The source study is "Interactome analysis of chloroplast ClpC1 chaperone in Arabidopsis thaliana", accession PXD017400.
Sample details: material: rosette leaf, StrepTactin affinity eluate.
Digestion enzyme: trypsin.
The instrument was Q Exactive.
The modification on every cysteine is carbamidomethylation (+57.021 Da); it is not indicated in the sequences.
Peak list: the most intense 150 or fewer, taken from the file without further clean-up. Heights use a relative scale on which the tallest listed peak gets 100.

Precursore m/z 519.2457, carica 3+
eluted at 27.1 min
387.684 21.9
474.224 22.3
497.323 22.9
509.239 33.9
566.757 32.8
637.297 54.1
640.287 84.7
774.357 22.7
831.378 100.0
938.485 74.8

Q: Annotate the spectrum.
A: 387.684 -> y_6²⁺, 474.224 -> y_4, 509.239 -> y_9²⁺, 566.757 -> y_10²⁺, 637.297 -> y_5, 640.287 -> y_11²⁺, 774.357 -> y_6, 831.378 -> y_7

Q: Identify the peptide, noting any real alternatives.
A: LYFDSVGHYSRPD (firm)

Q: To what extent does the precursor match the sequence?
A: The calculated m/z comes out at 519.2440, for an error of +3.2 ppm.

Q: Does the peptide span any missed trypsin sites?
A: The peptide contains none.